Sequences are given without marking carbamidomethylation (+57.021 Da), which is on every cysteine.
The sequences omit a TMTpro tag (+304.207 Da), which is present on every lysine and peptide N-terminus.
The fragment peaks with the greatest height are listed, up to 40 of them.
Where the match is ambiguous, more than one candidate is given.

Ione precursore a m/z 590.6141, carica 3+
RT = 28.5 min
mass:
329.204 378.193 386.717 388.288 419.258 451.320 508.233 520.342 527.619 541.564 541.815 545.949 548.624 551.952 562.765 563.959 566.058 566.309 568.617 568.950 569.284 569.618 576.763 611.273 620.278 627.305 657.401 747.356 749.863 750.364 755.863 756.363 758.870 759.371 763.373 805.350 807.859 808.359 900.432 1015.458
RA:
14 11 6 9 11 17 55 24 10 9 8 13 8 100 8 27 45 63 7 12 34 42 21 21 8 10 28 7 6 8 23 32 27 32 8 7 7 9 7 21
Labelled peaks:
ion	m/z
y3-98(2+)	329.204
y3(2+)	378.193
y4-98(2+)	386.717
b1	419.258
y1	451.320
b6(2+)	508.233
y2-98	520.342
b7(2+)	576.763
b8-98(2+)	611.273
y8-98(2+)	627.305
y3-98	657.401
b4	763.373
b5	900.432
b6	1015.458
Suggested sequence: NPCSHDHS(ph)K
Confidence in the match: secure, 99%
Elemental formula: C58[13C]14H115N18[15N]4O25PS; Calculated mass: 1768.8213 Da; Precursor error: -0.5 ppm; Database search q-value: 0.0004; Species: Plasmodium falciparum; Measured neutral mass: 1768.820 Da

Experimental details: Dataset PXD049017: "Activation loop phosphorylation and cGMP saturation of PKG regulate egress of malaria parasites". Organism(s): Plasmodium falciparum 3D7. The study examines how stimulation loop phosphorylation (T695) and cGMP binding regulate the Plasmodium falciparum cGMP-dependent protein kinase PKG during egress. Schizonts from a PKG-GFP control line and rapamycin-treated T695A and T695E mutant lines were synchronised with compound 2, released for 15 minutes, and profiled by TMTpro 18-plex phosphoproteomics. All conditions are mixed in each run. Conditions of this sample: strain: 3D7; material: schizonts; treatment: compound 2 for 2 h then washout for 15 min; extract: phosphopeptides (SMOAC TiO2 and Fe-NTA), high pH reversed-phase fraction; tmt mix: PKG-GFP control, pkg T695A and pkg T695E lines (rapamycin treated), 3 biological x 2 technical replicates; fraction: 4. Proteolytic enzyme: trypsin. Instrument = Orbitrap Eclipse; fragmentation = CID.